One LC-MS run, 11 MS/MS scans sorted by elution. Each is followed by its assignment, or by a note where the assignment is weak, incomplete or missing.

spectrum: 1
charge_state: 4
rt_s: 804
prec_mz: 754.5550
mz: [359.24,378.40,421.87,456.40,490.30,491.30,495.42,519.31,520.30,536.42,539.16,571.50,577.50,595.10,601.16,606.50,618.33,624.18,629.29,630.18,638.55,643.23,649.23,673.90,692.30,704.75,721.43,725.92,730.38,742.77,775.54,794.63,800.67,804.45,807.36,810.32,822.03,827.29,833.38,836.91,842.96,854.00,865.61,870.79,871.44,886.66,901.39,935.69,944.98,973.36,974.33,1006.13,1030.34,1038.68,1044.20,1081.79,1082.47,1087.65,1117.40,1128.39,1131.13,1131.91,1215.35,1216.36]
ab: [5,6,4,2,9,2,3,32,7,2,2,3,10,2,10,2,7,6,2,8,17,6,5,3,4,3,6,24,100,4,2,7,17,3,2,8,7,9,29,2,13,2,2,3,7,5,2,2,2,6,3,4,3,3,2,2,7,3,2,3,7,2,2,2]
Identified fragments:
mz,ion
359.24,y3 +PSR
490.30,y4 +M
692.30,y6 +SD
807.36,y7 +D
1128.39,y10 +GPS(ph)
1215.35,y11 +S
1044.20,y20^2
1087.65,y21^2 +S
1131.13,y22^2 +S
833.38,y24^3 +VH
519.31,b3 +(tmt)-SSD
618.33,b4 +V
638.55,b11^2
577.50,b15^3
601.16,b16^3 +A
630.18,b17^3 +S
842.96,b23^3
1030.34,y10-H3PO4
1117.40,y11-H3PO4
822.03,y16-H3PO4^2
1038.68,y21-H3PO4^2
810.32,b23-H3PO4^3
730.38,p-H3PO4^4
520.30,b3 isotope
1216.36,y11 isotope
Candidate: (tmt)-SSDVHSSGSSDAHMDASGPS(ph)DSDMPSR (moderate) or (tmt)-SSDVHSSGSSDAHMDAS(ph)GPSDSDMPSR (very weak)
Source protein: U2 snRNP-associated SURP motif-containing protein (U2SURP, O15042)

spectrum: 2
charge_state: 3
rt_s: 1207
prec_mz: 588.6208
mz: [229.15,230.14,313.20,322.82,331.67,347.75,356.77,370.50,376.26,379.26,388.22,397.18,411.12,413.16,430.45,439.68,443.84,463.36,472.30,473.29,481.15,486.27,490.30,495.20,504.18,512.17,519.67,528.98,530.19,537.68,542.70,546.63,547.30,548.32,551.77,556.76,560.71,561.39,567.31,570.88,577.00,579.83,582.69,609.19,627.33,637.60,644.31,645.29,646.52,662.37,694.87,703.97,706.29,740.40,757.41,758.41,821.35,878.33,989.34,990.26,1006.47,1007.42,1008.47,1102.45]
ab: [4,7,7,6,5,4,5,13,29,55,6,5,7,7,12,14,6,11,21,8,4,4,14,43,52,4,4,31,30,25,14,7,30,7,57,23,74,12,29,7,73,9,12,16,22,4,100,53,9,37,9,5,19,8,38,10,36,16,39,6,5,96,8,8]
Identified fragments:
mz,ion
376.26,y1 +K(tmt)
490.30,y2 +N
547.30,y3 +G
644.31,y4 +D(-h2o)
322.82,y4^2
757.41,y5 +I
379.26,y5^2
443.84,y6^2 +E
706.29,b4
821.35,b5 +D
878.33,b6 +G
439.68,b6^2
1007.42,b7 +E
504.18,b7^2
560.71,b8^2 +I
609.19,b9^2 +D(-h2o)
694.87,b11^2 +GN
627.33,y4-NH3
740.40,y5-NH3
463.36,y7-H2O^2
989.34,b7-H2O
495.20,b7-H2O^2
1102.45,b8-H2O
551.77,b8-H2O^2
472.30,y7^2 or y2-H2O
582.69,p-H2O^3
548.32,y3 isotope
645.29,y4 isotope
758.41,y5 isotope
990.26,b7-H2O isotope
1008.47,b7 isotope
Candidate: (tmt)-EAM(ox)EDGEID(-h2o)GNK(tmt) (weak) or (tmt)-EAM(ox)EDGE(-h2o)IDGNK(tmt) (very weak)
Source protein: Nucleolin (NCL, P19338)

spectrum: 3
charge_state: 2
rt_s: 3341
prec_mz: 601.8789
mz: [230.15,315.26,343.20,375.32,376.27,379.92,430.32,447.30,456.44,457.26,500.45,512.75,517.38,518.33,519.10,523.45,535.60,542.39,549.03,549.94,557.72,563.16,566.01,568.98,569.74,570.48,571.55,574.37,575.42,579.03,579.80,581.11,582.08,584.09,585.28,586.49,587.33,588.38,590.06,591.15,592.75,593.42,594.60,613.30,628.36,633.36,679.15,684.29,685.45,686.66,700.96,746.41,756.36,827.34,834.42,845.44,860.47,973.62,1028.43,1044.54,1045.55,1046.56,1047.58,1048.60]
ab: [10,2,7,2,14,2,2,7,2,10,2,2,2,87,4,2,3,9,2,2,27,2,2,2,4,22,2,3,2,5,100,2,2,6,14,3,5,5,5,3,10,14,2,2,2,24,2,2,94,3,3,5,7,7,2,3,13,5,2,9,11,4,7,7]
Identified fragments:
mz,ion
376.27,y1 +K(tmt)
447.30,y2 +A
518.33,y3 +A
633.36,y4 +N(deam)
746.41,y5 +I
860.47,y6 +N
343.20,b1 +(tmt)-L
457.26,b2 +N
570.48,b3 +I
685.45,b4 +N(deam)
756.36,b5 +A
827.34,b6 +A
430.32,y2-NH3
315.26,a1
542.39,a3
592.75,p-H2O^2
571.55,b3 isotope
Candidate: (tmt)-LNIN(deam)AAK(tmt) (very strong)
Modified residues: a TMT 6/10/11-plex tag on the N-terminus, deamidation on N4 and a TMT 6/10/11-plex tag on K7
Explained intensity: 51%
Backbone bonds with an ion: 6 of 6
Source protein: Adenosine deaminase (ADA, P00813)
Order not fixed by the main ion series: none

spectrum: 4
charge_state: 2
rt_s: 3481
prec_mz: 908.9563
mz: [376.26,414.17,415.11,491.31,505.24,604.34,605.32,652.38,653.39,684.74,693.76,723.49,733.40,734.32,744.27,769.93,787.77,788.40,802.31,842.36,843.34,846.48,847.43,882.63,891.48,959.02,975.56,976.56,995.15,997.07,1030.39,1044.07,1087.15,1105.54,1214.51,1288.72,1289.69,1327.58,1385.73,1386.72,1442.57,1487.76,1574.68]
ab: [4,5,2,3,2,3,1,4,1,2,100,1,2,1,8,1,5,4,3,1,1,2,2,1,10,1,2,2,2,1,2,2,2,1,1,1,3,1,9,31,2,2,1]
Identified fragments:
mz,ion
376.26,y1 +K(tmt)
491.31,y2 +D
604.34,y3 +L
733.40,y4 +E
846.48,y5 +L
975.56,y6 +E
1385.73,y10
693.76,y10^2
744.27,y11^2 +T
842.36,b8
414.17,b4-H2O
605.32,y3 isotope
Candidate: NESTPPSEELELDK(tmt) (very strong)
Modified residues: a TMT 6/10/11-plex tag on K14
Explained intensity: 59%
Backbone bonds with an ion: 8 of 13
Source protein: tRNA methyltransferase 10 homolog C (TRMT10C, Q7L0Y3)
Order not fixed by the main ion series: N1-S3, P5-E8

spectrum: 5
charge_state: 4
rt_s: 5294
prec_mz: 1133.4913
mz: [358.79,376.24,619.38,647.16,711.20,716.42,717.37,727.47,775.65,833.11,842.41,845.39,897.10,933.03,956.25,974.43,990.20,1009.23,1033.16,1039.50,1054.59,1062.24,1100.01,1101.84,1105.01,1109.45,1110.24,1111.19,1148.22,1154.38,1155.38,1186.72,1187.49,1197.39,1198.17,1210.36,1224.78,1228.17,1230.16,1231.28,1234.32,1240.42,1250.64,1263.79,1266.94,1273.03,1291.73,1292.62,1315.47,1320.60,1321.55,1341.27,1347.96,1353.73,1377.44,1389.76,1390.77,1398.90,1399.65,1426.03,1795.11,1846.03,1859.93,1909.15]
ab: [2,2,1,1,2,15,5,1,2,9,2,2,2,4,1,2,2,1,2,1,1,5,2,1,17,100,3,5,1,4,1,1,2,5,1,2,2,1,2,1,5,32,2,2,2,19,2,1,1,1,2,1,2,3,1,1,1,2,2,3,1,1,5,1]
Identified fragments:
mz,ion
716.42,y5
845.39,y6 +E
775.65,b11^2
833.11,b12^2 +D
1273.03,b19^2
933.03,b21^3 +HD
1109.45,p-H3PO4^4
717.37,y5 isotope
Candidate: (tmt)-LLRDDEAHLQEDQGEEEC(cam)FHDC(cam)SAS(ph)FEEEPGADK(tmt) (weak) or (tmt)-LLRDDEAHLQEDQGEEEC(cam)FHDC(cam)S(ph)ASFEEEPGADK(tmt) (very weak)
Source protein: Tetratricopeptide repeat protein 1 (TTC1, Q99614)

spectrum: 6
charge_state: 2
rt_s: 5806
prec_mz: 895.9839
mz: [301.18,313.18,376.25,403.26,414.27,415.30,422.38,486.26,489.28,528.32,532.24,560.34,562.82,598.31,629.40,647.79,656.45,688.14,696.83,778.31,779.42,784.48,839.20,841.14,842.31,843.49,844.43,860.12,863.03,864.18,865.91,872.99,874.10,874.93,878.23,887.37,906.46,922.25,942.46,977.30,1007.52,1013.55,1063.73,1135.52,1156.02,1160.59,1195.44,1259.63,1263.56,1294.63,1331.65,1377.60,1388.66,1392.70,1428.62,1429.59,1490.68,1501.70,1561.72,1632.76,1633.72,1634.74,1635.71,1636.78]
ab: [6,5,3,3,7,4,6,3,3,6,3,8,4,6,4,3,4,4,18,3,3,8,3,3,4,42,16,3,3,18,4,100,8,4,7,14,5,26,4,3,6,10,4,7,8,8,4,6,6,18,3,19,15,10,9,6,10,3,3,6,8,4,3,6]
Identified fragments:
mz,ion
403.26,y3 +IS(fo)R
532.24,y4 +E
778.31,y6 +FV
906.46,y8 +GA
1007.52,y9 +T
1135.52,y10 +Q
1263.56,y11 +Q
1377.60,y12 +N
1490.68,y13 +I
301.18,b1 +(tmt)-A
414.27,b2 +I
528.32,b3 +N
656.45,b4 +Q
784.48,b5 +Q
942.46,b7 +TG
1013.55,b8 +A
1160.59,b9 +F
1259.63,b10 +V
1388.66,b11 +E
1501.70,b12 +I
Candidate: (tmt)-AINQQTGAFVEIS(fo)R (strong)
Modified residues: a TMT 6/10/11-plex tag on the N-terminus and formylation on S13
Explained intensity: 25%
Backbone bonds with an ion: 12 of 13
Source protein: Far upstream element-binding protein 2 (KHSRP, Q92945)
Order not fixed by the main ion series: S13-R14

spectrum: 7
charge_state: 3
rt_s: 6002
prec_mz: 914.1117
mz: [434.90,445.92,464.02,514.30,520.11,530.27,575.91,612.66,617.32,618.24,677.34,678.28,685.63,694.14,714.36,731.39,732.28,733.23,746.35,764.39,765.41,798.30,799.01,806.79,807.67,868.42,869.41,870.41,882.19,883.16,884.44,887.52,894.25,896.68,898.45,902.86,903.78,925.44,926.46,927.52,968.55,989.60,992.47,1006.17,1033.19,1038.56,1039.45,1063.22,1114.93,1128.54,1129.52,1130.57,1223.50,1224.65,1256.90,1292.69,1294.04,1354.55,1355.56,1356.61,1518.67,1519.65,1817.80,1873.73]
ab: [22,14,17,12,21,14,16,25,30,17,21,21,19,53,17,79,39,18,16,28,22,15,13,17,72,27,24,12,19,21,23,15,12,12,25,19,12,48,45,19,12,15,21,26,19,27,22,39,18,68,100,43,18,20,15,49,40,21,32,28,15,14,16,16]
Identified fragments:
mz,ion
530.27,y3 +D(-h2o)GK(tmt)
617.32,y4 +S
731.39,y5 +N
868.42,y6 +H
434.90,y6^2
925.44,y7 +G
1038.56,y8 +L
1223.50,y10 +GQ
612.66,y10^2
694.14,y11^2 +Y
806.79,y13^2 +PE
514.30,b3 +(tmt)-GNL
677.34,b4 +Y
764.39,b5 +S
968.55,b7 +FG
1128.54,b8 +C(cam)
1354.55,b10 +PE
714.36,y5-NH3
746.35,b5-H2O
732.28,y5 isotope
1039.45,y8 isotope
Candidate: (tmt)-GNLYSFGC(cam)PEYGQLGHNSD(-h2o)GK(tmt) (moderate) or (tmt)-GNLYSFGC(cam)PEYGQLGHNS(-h2o)DGK(tmt) (very weak)
Source protein: Protein RCC2 (RCC2, Q9P258)

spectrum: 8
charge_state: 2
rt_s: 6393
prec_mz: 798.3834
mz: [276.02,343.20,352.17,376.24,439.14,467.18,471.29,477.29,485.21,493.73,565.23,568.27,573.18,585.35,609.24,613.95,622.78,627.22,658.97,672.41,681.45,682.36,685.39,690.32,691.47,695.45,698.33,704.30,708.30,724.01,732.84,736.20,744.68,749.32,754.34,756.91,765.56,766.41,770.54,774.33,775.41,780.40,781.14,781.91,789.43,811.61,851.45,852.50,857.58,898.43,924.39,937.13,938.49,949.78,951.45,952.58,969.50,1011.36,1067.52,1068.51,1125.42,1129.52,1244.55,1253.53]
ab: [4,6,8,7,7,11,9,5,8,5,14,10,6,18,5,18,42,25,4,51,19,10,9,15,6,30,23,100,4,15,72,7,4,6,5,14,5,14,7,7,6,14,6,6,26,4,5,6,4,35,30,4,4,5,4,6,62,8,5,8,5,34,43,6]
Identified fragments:
mz,ion
352.17,y3 +YGL
467.18,y4 +D
627.22,y5 +C(cam)
698.33,y6 +A
924.39,y8 +PE
1011.36,y9 +S
1125.42,y10 +N
1253.53,y11 +Q
343.20,b1 +(tmt)-L
471.29,b2 +Q
585.35,b3 +N
672.41,b4 +S
898.43,b6 +PE
969.50,b7 +A
1129.52,b8 +C(cam)
1244.55,b9 +D
609.24,y5-H2O
568.27,b3-NH3
951.45,b7-H2O
952.58,b7-NH3
789.43,p-H2O^2
Candidate: (tmt)-LQNSPEAC(cam)DYGL (very strong)
Modified residues: a TMT 6/10/11-plex tag on the N-terminus and carbamidomethylation on C8
Explained intensity: 44%
Backbone bonds with an ion: 8 of 11
Source protein: Glutathione S-transferase omega-1 (GSTO1, P78417)
Order not fixed by the main ion series: P5-E6, Y10-L12

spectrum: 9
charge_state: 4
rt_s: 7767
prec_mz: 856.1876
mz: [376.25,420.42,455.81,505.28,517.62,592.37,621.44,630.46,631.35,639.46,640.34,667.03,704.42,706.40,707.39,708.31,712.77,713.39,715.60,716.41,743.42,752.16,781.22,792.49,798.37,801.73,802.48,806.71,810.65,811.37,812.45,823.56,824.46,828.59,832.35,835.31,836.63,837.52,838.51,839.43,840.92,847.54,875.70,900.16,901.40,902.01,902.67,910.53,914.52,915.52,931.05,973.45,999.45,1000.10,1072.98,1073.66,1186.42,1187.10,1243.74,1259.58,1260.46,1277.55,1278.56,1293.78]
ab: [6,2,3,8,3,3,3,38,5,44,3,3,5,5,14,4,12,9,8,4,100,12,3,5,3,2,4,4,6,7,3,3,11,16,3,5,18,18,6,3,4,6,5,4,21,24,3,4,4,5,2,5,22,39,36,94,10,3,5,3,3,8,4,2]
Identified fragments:
mz,ion
376.25,y1 +K(tmt)
505.28,y2 +E
592.37,y3 +S
706.40,y4 +N
835.31,y5 +E
1277.55,y9
639.46,y9^2
712.77,y10^2 +F
910.53,b7
752.16,b13^2
836.63,b15^2 +GI
901.40,b16^2 +E
999.45,b18^2 +PV
1072.98,b19^2 +F
1186.42,b21^2 +PE
1243.74,b22^2 +N(deam)
1259.58,y9-H2O
1260.46,y9-H2O isotope
1278.56,y9 isotope
Candidate: (tmt)-DPVQVAAPSDHGVGIEPVFPEN(deam)TENSEK(tmt) (moderate) or (tmt)-DPVQVAAPSDHGVGIEPVFPENTEN(deam)SEK(tmt) (very weak)
Source protein: Tripeptidyl-peptidase 2 (TPP2, P29144)

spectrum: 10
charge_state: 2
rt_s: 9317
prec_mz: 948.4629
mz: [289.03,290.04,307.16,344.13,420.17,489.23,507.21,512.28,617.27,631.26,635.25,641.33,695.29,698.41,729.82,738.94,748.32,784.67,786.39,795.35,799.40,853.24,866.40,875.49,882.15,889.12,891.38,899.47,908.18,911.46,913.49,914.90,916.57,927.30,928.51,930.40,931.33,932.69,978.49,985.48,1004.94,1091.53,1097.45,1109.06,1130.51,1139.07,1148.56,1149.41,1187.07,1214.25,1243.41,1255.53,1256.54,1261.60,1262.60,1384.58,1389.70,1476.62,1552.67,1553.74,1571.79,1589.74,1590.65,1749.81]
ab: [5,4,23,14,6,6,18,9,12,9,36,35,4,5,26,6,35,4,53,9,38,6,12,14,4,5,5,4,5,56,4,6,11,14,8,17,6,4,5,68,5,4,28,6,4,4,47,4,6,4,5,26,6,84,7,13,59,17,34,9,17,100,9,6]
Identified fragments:
mz,ion
307.16,y2 +C(cam)Q
420.17,y3 +L
507.21,y4 +S
635.25,y5 +Q
748.32,y6 +I
911.46,y7 +Y
1097.45,y8 +W
1255.53,y10 +GT
1384.58,y11 +E
1552.67,y13 +PA
344.13,b1 +(tmt)-N
512.28,b3 +PA
641.33,b4 +E
698.41,b5 +G
799.40,b6 +T
985.48,b7 +W
1148.56,b8 +Y
1261.60,b9 +I
1389.70,b10 +Q
1476.62,b11 +S
1589.74,b12 +L
1749.81,b13 +C(cam)
289.03,y2-H2O
489.23,y4-H2O
617.27,y5-H2O
1130.51,b8-H2O
1571.79,b12-H2O
1149.41,b8 isotope
1256.54,y10 isotope
1262.60,b9 isotope
1553.74,y13 isotope
1590.65,b12 isotope
Candidate: (tmt)-NPAEGTWYIQSLC(cam)Q (very strong)
Modified residues: a TMT 6/10/11-plex tag on the N-terminus and carbamidomethylation on C13
Explained intensity: 75%
Backbone bonds with an ion: 12 of 13
Source protein: Caspase-8 (CASP8, Q14790)
Order not fixed by the main ion series: P2-A3

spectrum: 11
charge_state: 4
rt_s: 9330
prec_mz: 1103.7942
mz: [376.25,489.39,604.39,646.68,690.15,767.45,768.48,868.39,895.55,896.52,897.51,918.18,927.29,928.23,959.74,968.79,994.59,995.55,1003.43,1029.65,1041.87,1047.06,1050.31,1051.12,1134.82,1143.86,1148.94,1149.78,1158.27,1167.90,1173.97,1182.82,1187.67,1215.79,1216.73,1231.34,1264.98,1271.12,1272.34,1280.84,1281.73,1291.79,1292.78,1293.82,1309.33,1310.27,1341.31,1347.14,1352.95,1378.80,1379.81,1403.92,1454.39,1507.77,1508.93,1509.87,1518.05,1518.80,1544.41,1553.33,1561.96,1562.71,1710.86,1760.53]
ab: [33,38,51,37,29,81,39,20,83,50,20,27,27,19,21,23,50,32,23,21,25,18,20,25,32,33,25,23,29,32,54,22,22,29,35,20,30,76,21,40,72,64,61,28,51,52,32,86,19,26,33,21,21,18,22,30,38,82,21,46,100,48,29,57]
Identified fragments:
mz,ion
376.25,y1 +K(tmt)
489.39,y2 +L
604.39,y3 +D
767.45,y4 +Y
895.55,y5 +Q
994.59,y6 +V
1291.79,y9 +PSL
1378.80,y10 +S
690.15,y10^2
1050.31,y17^2
1310.27,y35^3
868.39,b9
1309.33,b26^2
1352.95,b27^2 +S
1518.05,b30^2 +TTQ
1187.67,b12-NH3
968.79,b20-H2O^2
1508.93,b30-H2O^2
646.68,b13^2 or y9^2
918.18,b19-H2O^2 or y15-H2O^2
927.29,b19^2 or y15^2
1280.84,y21^2 or b25^2
768.48,y4 isotope
896.52,y5 isotope
995.55,y6 isotope
1292.78,y9 isotope
Candidate: TAQALAQLAAQHSQSGSTTTSSWDMGSTTQSPSLVQYDLK(tmt) (strong)
Modified residues: a TMT 6/10/11-plex tag on K40
Explained intensity: 43%
Backbone bonds with an ion: 13 of 39
Source protein: Ubiquitin-associated protein 2-like (UBAP2L, Q14157)
Order not fixed by the main ion series: T1-L5, A6-A9, A10-W23, D24-G26, T28-Q30, P32-L34

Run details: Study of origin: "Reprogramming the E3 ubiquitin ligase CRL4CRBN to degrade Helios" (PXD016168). This one is from Homo sapiens. Recorded for this sample: run type: fraction series; strain: Jurkat; material: cells; health: T-cell acute lymphoblastic leukemia cell line; time: 4 hours; tmt channels: vehicle (DMSO) x3, ALV1 1 µM, ALV2 1 µM; fraction: 1. For digestion, trypsin was used. Precursors were fragmented using CID; instrument: Orbitrap Fusion Lumos. Fragment masses are of low resolution, good to about 0.5 m/z.